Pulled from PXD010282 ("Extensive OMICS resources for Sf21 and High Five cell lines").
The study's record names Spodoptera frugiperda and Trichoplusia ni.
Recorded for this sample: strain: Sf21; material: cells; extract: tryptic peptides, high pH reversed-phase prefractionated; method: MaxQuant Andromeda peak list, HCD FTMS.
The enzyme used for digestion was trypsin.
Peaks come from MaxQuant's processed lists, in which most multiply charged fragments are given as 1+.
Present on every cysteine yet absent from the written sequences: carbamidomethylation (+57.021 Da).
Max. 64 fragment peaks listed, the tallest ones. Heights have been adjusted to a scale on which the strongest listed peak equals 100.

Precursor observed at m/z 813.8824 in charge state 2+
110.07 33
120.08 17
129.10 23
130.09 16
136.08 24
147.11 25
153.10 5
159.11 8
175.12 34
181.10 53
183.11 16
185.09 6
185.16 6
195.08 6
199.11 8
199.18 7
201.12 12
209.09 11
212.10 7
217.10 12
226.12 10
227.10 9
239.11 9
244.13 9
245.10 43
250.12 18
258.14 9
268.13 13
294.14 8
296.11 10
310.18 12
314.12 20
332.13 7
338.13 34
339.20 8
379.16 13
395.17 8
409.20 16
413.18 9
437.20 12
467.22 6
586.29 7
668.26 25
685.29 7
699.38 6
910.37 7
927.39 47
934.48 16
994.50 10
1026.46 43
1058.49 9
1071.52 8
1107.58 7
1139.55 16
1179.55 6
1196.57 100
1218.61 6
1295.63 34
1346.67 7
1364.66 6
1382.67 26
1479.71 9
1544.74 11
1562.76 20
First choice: M(ox)PSVGLVNQW(diox)YER
Estimated confidence: fairly confident, 90%
Formula: C71H107N19O23S
Calculated monoisotopic mass: 1625.7508 Da
Precursor mass error: -0.3 ppm
Precursor neutral mass: 1625.750 Da
Residues whose order the peaks leave open: N8-Q9, Y11-E12
What each peak is:
136.08: imm Y
175.12: y1
181.10: b2-CH4SO
185.09: internal-PS
217.10: a2
226.12: internal-SVG-H2O
244.13: internal-SVG
245.10: b2
268.13: b3-CH4SO
314.12: b3-H2O
332.13: b3
413.18: b4-H2O
467.22: y3
668.26: y4-NH3
685.29: y4
910.37: y6-NH3
927.39: y6
1026.46: y7
1139.55: y8
1179.55: y9-NH3
1196.57: y9
1295.63: y10
1364.66: y11-H2O
1382.67: y11
1479.71: y12